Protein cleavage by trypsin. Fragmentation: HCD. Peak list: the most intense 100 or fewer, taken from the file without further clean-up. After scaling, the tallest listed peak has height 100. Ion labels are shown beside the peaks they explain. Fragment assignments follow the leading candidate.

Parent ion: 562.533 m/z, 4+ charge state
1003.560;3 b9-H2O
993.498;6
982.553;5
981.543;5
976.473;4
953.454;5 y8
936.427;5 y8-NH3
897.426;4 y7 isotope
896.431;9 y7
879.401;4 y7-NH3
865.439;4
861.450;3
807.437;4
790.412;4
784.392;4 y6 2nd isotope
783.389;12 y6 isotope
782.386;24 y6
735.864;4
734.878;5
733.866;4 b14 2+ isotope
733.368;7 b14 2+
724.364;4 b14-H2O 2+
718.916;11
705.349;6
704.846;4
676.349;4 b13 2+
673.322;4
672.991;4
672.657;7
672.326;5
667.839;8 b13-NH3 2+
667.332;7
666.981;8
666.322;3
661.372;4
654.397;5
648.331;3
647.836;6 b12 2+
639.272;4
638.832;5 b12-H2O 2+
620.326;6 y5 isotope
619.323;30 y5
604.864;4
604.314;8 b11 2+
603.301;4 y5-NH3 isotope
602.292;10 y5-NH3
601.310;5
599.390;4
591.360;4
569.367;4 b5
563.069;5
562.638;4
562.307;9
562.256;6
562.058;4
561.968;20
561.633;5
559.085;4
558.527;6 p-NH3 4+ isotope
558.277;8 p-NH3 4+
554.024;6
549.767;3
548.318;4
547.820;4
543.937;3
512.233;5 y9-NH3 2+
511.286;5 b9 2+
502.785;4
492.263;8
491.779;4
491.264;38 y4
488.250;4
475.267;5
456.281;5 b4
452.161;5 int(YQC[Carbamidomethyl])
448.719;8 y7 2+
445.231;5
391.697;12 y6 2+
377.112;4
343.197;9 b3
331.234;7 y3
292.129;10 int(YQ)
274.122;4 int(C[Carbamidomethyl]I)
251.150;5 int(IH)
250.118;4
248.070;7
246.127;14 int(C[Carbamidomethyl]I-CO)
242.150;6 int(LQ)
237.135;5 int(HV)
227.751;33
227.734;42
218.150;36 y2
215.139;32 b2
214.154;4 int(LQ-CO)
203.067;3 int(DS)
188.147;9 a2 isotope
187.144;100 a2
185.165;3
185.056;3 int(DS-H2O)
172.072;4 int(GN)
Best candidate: TLQIIHVSEADSGNYQC[Carbamidomethyl]IAK
Estimated confidence: high, 99%
Lower-ranked matches: none in contention
Formula: C96H155N27O33S | Theoretical neutral mass: 2246.1001 Da | Matched intensity: 60% | Bond coverage: 13 of 19 | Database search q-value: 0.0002 | Observed mass: 2246.103 Da | Order not fixed by the main ion series: T1-L2, H6-E9, A10-D11, A19-K20